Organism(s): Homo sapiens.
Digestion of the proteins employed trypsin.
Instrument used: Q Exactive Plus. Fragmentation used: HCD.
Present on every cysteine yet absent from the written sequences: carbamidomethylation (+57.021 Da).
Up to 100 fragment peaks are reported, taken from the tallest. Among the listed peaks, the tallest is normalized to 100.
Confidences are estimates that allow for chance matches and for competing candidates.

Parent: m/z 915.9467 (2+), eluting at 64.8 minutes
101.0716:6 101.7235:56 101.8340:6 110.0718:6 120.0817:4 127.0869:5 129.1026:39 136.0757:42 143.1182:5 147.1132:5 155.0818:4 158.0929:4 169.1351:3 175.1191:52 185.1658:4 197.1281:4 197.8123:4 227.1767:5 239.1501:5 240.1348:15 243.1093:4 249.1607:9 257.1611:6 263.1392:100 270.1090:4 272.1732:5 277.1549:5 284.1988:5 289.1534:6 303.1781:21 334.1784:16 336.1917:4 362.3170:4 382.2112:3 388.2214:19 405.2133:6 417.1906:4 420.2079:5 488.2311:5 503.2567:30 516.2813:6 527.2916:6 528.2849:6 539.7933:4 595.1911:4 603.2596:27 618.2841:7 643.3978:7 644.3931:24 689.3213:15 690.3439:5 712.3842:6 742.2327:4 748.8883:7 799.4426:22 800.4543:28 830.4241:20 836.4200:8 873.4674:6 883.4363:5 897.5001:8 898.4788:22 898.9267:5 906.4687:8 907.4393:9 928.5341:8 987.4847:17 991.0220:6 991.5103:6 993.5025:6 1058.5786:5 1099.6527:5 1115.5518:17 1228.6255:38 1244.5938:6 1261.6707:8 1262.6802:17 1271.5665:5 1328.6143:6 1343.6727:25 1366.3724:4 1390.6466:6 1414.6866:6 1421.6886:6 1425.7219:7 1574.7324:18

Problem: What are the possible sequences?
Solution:
1. KQCAN(deam)LQNAIADAEQR, 99%

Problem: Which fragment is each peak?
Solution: y1 = 175.1191, y2 = 303.1781, y4 = 503.2567, y5 = 618.2841, y6 = 689.3213, y9 = 987.4847, y10 = 1115.5518, y11 = 1228.6255, y12 = 1343.6727, y13 = 1414.6866, y14 = 1574.7324, b2 = 257.1611, b3 = 417.1906, b4 = 488.2311, b5 = 603.2596, b12 = 1328.6143, y1-NH3 = 158.0929, b2-H2O = 239.1501, b2-NH3 = 240.1348, precursor-NH3 2+ = 907.4393, imm. Q = 101.0716

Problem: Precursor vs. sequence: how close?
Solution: Compared with the calculated m/z (915.9418), the error amounts to +5.4 ppm.

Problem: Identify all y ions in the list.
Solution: y1, y2, y4, y5, y6, y9, y10, y11, y12, y13 and y14.